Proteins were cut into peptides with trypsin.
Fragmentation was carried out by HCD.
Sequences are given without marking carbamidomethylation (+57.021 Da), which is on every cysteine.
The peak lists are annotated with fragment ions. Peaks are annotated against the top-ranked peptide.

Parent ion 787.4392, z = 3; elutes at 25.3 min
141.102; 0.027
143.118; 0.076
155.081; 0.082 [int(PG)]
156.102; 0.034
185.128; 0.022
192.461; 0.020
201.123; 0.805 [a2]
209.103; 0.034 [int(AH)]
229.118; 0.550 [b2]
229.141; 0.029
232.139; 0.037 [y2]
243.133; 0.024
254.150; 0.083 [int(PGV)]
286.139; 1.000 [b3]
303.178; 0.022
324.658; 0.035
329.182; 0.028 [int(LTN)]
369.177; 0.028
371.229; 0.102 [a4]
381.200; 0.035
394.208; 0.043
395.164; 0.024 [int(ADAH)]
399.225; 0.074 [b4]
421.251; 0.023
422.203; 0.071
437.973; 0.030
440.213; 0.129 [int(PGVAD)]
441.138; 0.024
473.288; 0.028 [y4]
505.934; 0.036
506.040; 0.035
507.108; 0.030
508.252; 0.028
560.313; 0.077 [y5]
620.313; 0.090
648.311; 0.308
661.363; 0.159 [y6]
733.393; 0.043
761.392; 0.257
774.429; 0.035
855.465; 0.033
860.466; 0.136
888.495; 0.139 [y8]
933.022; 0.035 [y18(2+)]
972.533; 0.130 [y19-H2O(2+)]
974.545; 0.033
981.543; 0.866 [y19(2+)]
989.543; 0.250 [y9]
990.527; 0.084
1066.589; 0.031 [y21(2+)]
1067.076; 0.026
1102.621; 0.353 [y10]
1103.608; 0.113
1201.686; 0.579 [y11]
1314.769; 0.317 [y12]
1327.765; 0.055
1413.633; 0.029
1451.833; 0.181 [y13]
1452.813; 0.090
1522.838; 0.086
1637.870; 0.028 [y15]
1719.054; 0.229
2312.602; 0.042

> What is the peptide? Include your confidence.
#1 DIGLPGVADAHIVLTNLTSQIGR: 99%

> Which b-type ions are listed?
b2, b3 and b4.

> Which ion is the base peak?
m/z 286.139 corresponds to b3, i.e. the first 3 residues (DIG), charge 1+.